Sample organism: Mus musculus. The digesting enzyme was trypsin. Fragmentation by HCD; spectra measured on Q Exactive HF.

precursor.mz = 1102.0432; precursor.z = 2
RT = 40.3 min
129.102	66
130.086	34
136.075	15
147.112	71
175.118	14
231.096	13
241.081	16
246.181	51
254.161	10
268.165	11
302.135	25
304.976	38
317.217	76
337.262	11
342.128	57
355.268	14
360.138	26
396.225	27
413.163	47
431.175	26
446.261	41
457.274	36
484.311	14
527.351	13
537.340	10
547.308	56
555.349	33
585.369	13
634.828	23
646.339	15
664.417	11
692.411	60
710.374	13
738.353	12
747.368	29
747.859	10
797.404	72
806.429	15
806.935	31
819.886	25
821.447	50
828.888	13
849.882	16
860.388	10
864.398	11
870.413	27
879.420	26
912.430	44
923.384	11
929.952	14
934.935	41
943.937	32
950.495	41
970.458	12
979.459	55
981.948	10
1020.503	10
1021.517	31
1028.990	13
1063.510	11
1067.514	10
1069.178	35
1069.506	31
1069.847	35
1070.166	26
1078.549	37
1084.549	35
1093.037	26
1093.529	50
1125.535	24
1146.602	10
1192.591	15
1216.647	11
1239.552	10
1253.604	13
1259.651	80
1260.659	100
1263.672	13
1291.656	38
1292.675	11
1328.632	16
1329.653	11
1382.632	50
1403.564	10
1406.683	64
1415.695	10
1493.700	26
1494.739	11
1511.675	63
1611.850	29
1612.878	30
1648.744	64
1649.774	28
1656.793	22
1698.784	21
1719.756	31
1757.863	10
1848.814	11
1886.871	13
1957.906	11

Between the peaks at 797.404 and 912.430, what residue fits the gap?
They sit 115.026 apart, and that matches aspartate (D) (residue mass 115.027).

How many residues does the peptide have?
Residues: 19.

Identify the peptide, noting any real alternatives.
KLLEAHEEQNVDSYTEAVK
Confidence in the match: 0.99

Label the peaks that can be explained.
317.217 → y3
797.404 → y7
147.112 → y1
129.102 → y1-18
1406.683 → b12
1648.744 → y14
1511.675 → y13
692.411 → b6
547.308 → y5
979.459 → b17^2
246.181 → y2
821.447 → b7
1093.529 → precursor-17^2
1382.632 → y12
912.430 → y8
446.261 → y4
934.935 → b16-18^2
950.495 → b8
1291.656 → b11
1078.549 → b9
130.086 → y1-17
555.349 → b5
943.937 → b16^2
1719.756 → y15
747.368 → b13^2
870.413 → b15-18^2
1493.700 → b13
879.420 → b15^2
1093.037 → precursor-18^2
302.135 → internal VDS
819.886 → b14-18^2
1125.535 → y10
1656.793 → b14
136.075 → Y immonium
646.339 → b11^2
1192.591 → b10
484.311 → b4
355.268 → b3
1253.604 → y11
710.374 → y6
1028.990 → b18^2
1263.672 → a11
1886.871 → b16
828.888 → b14^2
231.096 → internal TE
527.351 → a5
738.353 → b13-18^2
970.458 → b17-18^2
1848.814 → y16
337.262 → b3-18
664.417 → a6
1957.906 → b17
860.388 → y15^2
537.340 → b5-18

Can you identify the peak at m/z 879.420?
Assignment for m/z 879.420: b15^2, i.e. the first 15 residues (KLLEAHEEQNVDSYT), charge 2+.

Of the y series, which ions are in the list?
y1, y2, y3, y4, y5, y6, y7, y8, y10, y11, y12, y13, y14, y15 and y16.